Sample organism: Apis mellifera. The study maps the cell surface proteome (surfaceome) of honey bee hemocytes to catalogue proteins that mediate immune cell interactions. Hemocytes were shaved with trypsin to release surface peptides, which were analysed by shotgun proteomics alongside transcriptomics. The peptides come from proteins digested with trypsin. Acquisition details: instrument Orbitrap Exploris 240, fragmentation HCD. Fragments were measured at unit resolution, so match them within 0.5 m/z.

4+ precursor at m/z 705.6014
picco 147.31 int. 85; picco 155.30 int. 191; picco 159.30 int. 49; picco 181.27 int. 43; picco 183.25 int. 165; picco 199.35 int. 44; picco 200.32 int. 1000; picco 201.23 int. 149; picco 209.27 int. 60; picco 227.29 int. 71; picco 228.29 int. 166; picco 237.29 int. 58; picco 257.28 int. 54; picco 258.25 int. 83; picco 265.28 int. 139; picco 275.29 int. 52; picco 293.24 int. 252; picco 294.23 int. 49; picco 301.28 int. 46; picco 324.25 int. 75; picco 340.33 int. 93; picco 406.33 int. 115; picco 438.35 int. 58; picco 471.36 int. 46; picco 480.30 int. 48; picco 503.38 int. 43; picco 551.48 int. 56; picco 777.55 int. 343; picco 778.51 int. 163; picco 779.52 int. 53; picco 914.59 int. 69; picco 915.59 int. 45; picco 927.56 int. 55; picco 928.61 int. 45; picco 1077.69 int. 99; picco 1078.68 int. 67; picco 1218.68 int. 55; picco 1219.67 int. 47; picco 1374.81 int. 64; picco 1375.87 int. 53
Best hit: NIYELFWHVDQPTVYHPELYQK, 99%
Modifications: none | Calculated monoisotopic mass: 2818.3755 Da | Mass error: +0.4 ppm | Explained intensity: 59% | Backbone bonds with an ion: 10 of 21 | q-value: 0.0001 | Source protein: Hexamerin 70b (Hex70b, Q6J4Q1) | Organism: Apis mellifera | Residues the ladder does not order: N1-I2, Y3-W7, H8-Q11, P12-V14, P17-E18
Matched peaks: {"147.31": "y1", "159.30": "imm(W)", "200.32": "a2", "228.29": "b2", "257.28": "y2-18", "258.25": "y2-17", "275.29": "y2", "438.35": "y3", "503.38": "b4-17", "551.48": "y4", "777.55": "y6", "778.51": "y6 iso1", "914.59": "y7", "915.59": "y7 iso1", "927.56": "y15^2", "1077.69": "y8", "1078.68": "y8 iso1", "1374.81": "y11", "1375.87": "y11 iso1"}